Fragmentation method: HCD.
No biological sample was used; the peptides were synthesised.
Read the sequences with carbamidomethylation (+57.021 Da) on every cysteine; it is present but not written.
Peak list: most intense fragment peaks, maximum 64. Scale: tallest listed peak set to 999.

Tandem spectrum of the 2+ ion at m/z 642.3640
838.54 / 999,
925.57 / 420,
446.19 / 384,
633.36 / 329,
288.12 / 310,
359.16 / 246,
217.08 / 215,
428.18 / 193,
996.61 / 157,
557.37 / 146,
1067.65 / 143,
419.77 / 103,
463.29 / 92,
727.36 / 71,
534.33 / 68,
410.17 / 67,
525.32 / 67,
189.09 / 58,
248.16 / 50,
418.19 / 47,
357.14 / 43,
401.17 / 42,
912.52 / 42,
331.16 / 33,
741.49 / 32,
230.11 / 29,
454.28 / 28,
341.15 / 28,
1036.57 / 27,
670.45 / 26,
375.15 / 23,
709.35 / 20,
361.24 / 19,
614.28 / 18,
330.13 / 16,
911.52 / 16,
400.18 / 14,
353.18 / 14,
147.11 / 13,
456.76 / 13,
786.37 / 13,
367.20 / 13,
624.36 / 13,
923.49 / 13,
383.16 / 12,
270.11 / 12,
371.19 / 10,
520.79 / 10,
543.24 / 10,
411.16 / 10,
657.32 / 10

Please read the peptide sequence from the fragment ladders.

Taking the precursor at m/z 642.3640 with its charge of 2+, we get a neutral mass of 1282.713 Da.

y series, reading in from the C-terminus, initial value water plus a proton (19.018):
y1 147.11: +128.09 = K
y2 248.16: +101.05 = T
y3 361.24: +113.08 = L/I
y5 557.37: +196.13 = possibly P + V
y6 670.45: +113.08 = L/I
y7 741.49: +71.04 = A
y8 838.54: +97.05 = P
y9 925.57: +87.03 = S
y10 996.61: +71.04 = A
y11 1067.65: +71.04 = A
Delta mass, final y ion to intact peptide (MH+): 216.07 = possibly D + T, or E + S

b-ion ladder, read starting at the N-terminus, from a single proton (1.007):
b2 217.08: +216.07 = possibly D + T, or E + S
b3 288.12: +71.04 = A
b4 359.16: +71.04 = A
b5 446.19: +87.03 = S
b6 543.24: +97.05 = P
b7 614.28: +71.04 = A
b8 727.36: +113.08 = L/I
b10 923.49: +196.13 = possibly P + V
b11 1036.57: +113.08 = L/I
End of the b ladder to MH+ - H2O: 229.14 = possibly K + T

Result: <216.07>AASPAL<196.13>LTK, incomplete where a mass is shown. Read L as L or I.

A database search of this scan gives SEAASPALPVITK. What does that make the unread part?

Gap 216.07 -> SE (216.075)
Gap 196.13 -> PV (196.121)
The peptide's calculated mass is 1282.713 Da.

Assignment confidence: 99%
Labelled peaks: 838.54 (y(8)) | 925.57 (y(9)) | 446.19 (b(5)) | 633.36 (precursor-H2O++) | 288.12 (b(3)) | 359.16 (b(4)) | 217.08 (b(2)) | 428.18 (b(5)-H2O) | 996.61 (y(10)) | 557.37 (y(5)) | 1067.65 (y(11)) | 419.77 (y(8)++) | 463.29 (y(9)++) | 727.36 (b(8)) | 534.33 (y(11)++) | 525.32 (y(11)-H2O++) | 189.09 (a(2)) | 248.16 (y(2)) | 418.19 (a(5)) | 331.16 (a(4)) | 741.49 (y(7)) | 230.11 (internal AAS) | 454.28 (y(9)-H2O++) | 341.15 (b(4)-H2O) | 1036.57 (b(11)) | 670.45 (y(6)) | 709.35 (b(8)-H2O) | 361.24 (y(3)) | 614.28 (b(7)) | 147.11 (y(1)) | 923.49 (b(10)) | 270.11 (b(3)-H2O) | 543.24 (b(6))